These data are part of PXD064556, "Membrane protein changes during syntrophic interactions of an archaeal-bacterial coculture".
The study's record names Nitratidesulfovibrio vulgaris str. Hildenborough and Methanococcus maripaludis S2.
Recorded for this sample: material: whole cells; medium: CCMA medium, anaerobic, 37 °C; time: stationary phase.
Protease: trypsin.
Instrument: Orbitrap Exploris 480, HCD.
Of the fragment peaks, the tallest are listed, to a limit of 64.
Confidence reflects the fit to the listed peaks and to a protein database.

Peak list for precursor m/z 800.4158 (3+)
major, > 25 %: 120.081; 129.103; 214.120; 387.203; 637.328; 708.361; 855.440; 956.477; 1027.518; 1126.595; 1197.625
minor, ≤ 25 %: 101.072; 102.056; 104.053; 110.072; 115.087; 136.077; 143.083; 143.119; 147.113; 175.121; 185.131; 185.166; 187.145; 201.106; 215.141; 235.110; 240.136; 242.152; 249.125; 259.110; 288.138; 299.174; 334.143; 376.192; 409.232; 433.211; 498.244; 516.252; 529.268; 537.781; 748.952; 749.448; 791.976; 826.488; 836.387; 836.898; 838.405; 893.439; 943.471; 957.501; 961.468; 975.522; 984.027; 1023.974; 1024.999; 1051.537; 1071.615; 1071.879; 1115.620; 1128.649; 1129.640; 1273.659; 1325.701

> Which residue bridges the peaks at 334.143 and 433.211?
The difference is 99.068, which corresponds to valine (V), residue mass 99.068.

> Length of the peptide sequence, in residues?
It has 22 residues.

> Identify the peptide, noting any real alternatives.
EFGVTLENALQAVATFAPMPHR [0.99]

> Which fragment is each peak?
637.328 y5; 1027.518 y9; 708.361 y6; 956.477 y8; 120.081 F immonium; 1197.625 y11; 855.440 y7; 1126.595 y10; 249.125 a2; 1325.701 y12; 409.232 y3; 110.072 H immonium; 334.143 b3; 516.252 b5-18; 259.110 b2-18; 175.121 y1; 961.468 b9; 102.056 a1; 838.405 y7-17; 187.145 int(TL-28); 242.152 int(LQ); 185.131 int(AL); 943.471 b9-18; 101.072 Q immonium; 433.211 b4; 984.027 y18^2; 975.522 y18-17^2; 104.053 M immonium; 215.141 int(TL); 299.174 int(NAL); 1273.659 b12

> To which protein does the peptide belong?
UDP-N-acetylmuramoylalanine--D-glutamate ligase (murD, Q728U6, Nitratidesulfovibrio vulgaris), residues 277 to 298.

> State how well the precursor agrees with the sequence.
Calculated m/z 800.4107 implies an error of +6.3 ppm.

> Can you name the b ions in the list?
b3, b4, b9 and b12.